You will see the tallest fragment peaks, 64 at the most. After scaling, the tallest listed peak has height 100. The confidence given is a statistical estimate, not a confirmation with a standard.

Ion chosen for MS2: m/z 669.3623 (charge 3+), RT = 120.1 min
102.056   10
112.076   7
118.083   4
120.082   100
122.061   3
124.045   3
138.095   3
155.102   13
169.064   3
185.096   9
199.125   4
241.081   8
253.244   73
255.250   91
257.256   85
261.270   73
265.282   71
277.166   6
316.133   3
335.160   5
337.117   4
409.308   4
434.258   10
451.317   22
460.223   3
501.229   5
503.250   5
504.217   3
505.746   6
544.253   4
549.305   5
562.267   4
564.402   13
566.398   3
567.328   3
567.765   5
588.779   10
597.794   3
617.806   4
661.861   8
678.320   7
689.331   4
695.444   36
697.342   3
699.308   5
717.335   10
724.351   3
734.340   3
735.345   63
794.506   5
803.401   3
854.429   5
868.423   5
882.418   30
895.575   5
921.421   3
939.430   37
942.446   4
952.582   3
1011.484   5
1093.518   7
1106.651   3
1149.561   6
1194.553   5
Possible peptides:
1. (tmtpro)-EDEGFGATTVMLK(tmtpro) (prob. 0.99)
Calculated mass: 2005.0687 Da | Precursor mass error: -1.8 ppm | Share of listed intensity explained: 38% | Bond coverage: 10 of 12 | Precursor neutral mass: 2005.065 Da | Termini: one end was not made by the enzyme | Order taken from the database: D2-E3, A7-T8
Ions assigned: 451.317 [y_1] | 564.402 [y_2] | 695.444 [y_3] | 794.506 [y_4] | 895.575 [y_5] | 434.258 [b_1] | 678.320 [b_3] | 735.345 [b_4] | 882.418 [b_5] | 939.430 [b_6] | 1106.651 [y_8-H2O] | 717.335 [b_4-H2O] | 921.421 [b_6-H2O] | 1093.518 [b_8-H2O] | 1194.553 [b_9-H2O] | 102.056 [immonium E] | 120.082 [immonium F]

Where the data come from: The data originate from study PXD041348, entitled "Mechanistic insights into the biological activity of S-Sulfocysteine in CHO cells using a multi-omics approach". This one is from Cricetulus griseus. The sample: run type: fraction series; strain: CHO-K1 GS; material: cells; extract: tryptic peptides, high pH reversed-phase fraction; fraction: fraction 2. The peptides result from digestion with trypsin. The mass spectrometer was timsTOF Pro.